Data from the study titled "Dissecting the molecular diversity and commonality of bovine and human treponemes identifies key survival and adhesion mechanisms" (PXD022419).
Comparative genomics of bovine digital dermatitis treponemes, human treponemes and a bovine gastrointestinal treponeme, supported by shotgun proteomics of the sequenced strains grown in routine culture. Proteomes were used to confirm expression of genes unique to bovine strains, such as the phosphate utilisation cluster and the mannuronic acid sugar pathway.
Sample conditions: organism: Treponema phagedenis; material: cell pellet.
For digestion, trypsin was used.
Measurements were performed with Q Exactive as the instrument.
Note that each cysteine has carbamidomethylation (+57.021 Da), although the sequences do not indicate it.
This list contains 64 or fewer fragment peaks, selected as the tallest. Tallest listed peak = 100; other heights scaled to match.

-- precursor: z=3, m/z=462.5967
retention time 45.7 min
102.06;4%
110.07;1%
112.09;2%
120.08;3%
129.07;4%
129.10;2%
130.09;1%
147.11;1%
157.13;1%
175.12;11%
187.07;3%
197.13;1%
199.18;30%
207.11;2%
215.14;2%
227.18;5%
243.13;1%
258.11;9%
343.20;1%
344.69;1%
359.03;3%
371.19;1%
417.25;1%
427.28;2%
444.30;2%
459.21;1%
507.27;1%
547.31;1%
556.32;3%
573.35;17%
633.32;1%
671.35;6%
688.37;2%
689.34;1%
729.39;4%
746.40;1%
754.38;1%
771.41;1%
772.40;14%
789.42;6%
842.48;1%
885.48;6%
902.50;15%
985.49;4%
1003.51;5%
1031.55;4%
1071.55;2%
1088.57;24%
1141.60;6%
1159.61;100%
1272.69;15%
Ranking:
- LIAGELTDELRR, 99%
Chemical formula: C59H104N18O20
Calculated mass: 1384.7674 Da
Matched intensity: 89%
Backbone bonds with an ion: 10 of 11
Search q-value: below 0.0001
Neutral mass: 1384.768 Da
Marked peaks:
y1+	175.12
y3+	444.30
y4+	573.35
y5+	688.37
y5++	344.69
y6+	789.42
y7+	902.50
y8+	1031.55
y9+	1088.57
y10+	1159.61
y11+	1272.69
b2+	227.18
y3-NH3+	427.28
y4-NH3+	556.32
y5-NH3+	671.35
y6-H2O+	771.41
y6-NH3+	772.40
y7-NH3+	885.48
y8-H2O++	507.27
y9-NH3+	1071.55
y10-H2O+	1141.60
a2+	199.18
int. AG	129.07
int. GE	187.07
int. LT-H2O	197.13
int. LT	215.14
int. EL	243.13
int. AGE	258.11
int. IAGE	371.19
int. ELTD	459.21
imm. E	102.06
imm. R-NH3	112.09